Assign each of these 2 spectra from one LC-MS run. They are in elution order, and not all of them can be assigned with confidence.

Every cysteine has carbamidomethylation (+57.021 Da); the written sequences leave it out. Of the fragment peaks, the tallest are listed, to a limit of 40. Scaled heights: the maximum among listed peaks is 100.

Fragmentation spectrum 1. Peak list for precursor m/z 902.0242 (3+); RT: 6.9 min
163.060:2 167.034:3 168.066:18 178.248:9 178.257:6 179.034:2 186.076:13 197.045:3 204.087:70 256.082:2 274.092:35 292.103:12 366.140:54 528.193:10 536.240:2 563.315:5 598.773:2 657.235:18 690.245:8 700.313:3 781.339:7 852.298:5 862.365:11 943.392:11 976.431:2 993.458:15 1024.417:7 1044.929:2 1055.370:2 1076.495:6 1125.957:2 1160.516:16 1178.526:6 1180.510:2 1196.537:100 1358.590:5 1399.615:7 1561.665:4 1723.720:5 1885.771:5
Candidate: unknown

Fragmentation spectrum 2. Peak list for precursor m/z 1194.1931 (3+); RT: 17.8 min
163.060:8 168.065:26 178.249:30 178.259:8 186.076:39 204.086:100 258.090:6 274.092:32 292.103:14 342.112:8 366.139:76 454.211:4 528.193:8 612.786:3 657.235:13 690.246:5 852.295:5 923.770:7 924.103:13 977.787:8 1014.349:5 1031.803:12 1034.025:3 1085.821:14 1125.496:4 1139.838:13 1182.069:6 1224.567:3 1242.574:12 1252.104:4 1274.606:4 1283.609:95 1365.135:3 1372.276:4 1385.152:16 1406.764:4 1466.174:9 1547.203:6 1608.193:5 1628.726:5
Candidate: unknown

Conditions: The sample under study is from Homo sapiens. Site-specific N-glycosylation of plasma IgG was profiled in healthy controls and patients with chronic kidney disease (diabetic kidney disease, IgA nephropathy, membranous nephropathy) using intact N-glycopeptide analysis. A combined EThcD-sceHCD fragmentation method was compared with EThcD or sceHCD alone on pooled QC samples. Protein digestion was performed with trypsin. MS2 spectra: HCD, acquired on Orbitrap Fusion Lumos.